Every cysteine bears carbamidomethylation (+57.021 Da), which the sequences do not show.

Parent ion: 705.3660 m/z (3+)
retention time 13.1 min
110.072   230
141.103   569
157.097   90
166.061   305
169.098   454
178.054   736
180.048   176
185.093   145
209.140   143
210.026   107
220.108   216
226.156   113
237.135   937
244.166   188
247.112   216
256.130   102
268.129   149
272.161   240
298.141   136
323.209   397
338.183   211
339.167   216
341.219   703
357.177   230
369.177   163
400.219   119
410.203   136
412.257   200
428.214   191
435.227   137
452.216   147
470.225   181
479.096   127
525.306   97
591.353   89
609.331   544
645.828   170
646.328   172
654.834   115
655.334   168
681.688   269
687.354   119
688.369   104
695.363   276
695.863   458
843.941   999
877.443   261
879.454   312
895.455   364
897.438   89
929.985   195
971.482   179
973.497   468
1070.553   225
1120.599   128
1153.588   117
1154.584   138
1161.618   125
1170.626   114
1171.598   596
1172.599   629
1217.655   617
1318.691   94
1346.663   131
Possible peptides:
1) APSTAPAEATPPKPGEAEAPPK | almost certain
Modifications: none | Molecular formula: C93H148N24O32 | Calculated mass: 2113.0691 Da | Explained intensity: 52% | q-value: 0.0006 | Source protein: BAG family molecular chaperone regulator 3 (BAG3, O95817) | Residues: 397-418 | Precursor neutral mass: 2113.076 Da | Specificity: one end was not made by the enzyme
Marked peaks:
- 843.94: y17 2+
- 341.22: y3
- 1217.66: y12
- 141.10: a2
- 609.33: y12 2+
- 973.50: y20 2+
- 169.10: b2
- 323.21: y3-H2O
- 895.46: y9
- 879.45: y18 2+
- 681.69: y21 3+
- 877.44: y9-H2O
- 357.18: b4
- 339.17: b4-H2O
- 412.26: y4
- 929.99: y19 2+
- 428.21: b5
- 244.17: y2
- 470.23: int PAEAT
- 369.18: int APAE
- 185.09: int PS
- 410.20: b5-H2O
- 298.14: int PAE
- 1120.60: y11
- 400.22: a5
- 687.35: b15 2+
- 226.16: y2-H2O
- 256.13: b3
- 1318.69: y13
- 157.10: int PS-CO
- 897.44: b10

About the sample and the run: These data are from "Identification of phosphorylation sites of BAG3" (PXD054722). This sample is of Homo sapiens origin. Anti-FLAG immunoprecipitation of BAG3-FLAG, SDS-PAGE, band excision, in-gel trypsin digestion; EASY-nLC 1000 nanoLC, homemade C18 column, Q Exactive Plus DDA (top 20), phospho-S/T/Y search in Proteome Discoverer 2.4. Conditions of this sample: strain: HEK293; material: cells; genotype: BAG3-FLAG + CaMKIIδ(D-S)-Myc overexpression; extract: anti-FLAG immunoprecipitate, BAG3 gel band, trypsin digest. Digestion was done with trypsin. The peptide ions were fragmented by HCD.